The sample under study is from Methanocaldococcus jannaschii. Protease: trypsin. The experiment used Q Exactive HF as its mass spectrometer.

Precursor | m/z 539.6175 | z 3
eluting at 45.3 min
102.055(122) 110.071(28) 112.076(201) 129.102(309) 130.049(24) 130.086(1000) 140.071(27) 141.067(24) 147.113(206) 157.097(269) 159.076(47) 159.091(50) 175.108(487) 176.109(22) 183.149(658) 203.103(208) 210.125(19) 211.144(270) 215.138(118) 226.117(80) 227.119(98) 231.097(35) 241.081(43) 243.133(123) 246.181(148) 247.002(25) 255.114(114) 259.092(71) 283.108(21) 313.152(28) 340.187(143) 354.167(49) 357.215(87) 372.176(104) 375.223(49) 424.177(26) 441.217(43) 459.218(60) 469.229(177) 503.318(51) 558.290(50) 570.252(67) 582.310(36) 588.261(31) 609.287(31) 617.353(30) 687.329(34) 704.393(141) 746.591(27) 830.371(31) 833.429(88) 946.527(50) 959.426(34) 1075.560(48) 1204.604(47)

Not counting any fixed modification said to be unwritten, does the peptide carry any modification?
No, none.

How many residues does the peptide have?
14 residues long.

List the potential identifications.
TTPLEEIESNKEVK (prob. 0.99)

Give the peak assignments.
102.055  immonium E
129.102  y1-H2O
130.086  y1-NH3
147.113  y1
175.108  a2
176.109  a2 iso1
183.149  PL-CO internal
203.103  b2
211.144  PL internal
215.138  LE-CO internal
231.097  EE-CO internal
241.081  EE-H2O internal
243.133  LE internal
246.181  y2
259.092  EE internal
340.187  PLE internal
354.167  LEE-H2O internal
357.215  y3-H2O
372.176  LEE internal
375.223  y3
459.218  ESNK internal
469.229  PLEE internal
503.318  y4
582.310  PLEEI internal
704.393  y6
833.429  y7
946.527  y8
1075.560  y9
1204.604  y10

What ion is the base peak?
At m/z 130.086: y1-NH3, corresponding to the last residue (K), charge 1+ after loss of ammonia.

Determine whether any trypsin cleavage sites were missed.
missed=1; after K11.

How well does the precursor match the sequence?
The calculated m/z comes out at 539.6174, for an error of +0.1 ppm.

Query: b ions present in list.
b2.